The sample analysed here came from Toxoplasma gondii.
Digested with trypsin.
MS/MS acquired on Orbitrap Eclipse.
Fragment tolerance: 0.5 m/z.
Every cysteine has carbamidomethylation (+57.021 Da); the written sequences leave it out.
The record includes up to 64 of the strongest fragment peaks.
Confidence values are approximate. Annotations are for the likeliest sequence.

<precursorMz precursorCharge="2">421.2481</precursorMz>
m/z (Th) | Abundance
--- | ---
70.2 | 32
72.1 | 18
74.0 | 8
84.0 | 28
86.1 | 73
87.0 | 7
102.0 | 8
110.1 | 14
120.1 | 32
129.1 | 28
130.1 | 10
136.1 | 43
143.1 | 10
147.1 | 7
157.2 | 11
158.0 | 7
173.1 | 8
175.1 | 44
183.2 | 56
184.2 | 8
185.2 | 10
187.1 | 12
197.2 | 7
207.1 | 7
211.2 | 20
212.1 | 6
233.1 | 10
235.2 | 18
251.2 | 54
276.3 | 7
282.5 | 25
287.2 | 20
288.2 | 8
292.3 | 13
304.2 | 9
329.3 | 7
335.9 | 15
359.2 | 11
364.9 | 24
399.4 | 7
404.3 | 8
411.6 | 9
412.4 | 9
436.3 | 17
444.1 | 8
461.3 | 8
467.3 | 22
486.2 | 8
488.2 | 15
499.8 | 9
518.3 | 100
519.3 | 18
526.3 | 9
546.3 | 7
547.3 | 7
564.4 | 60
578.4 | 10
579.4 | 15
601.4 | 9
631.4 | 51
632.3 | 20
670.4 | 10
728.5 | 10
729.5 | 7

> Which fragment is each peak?
| m/z | ion |
|---|---|
| 70.2 | immonium P |
| 157.2 | y1-H2O |
| 175.1 | y1 |
| 183.2 | a2 |
| 211.2 | b2 |
| 329.3 | y3-H2O |
| 364.9 | y8++ |
| 404.3 | y4 |
| 412.4 | precursor-H2O++ |
| 461.3 | y5 |
| 518.3 | y6 |
| 519.3 | y6 13C |
| 578.4 | b7-H2O |
| 631.4 | y7 |
| 632.3 | y7 13C |
| 728.5 | y8 |

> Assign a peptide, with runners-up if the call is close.
LPLGGGTAR (0.99)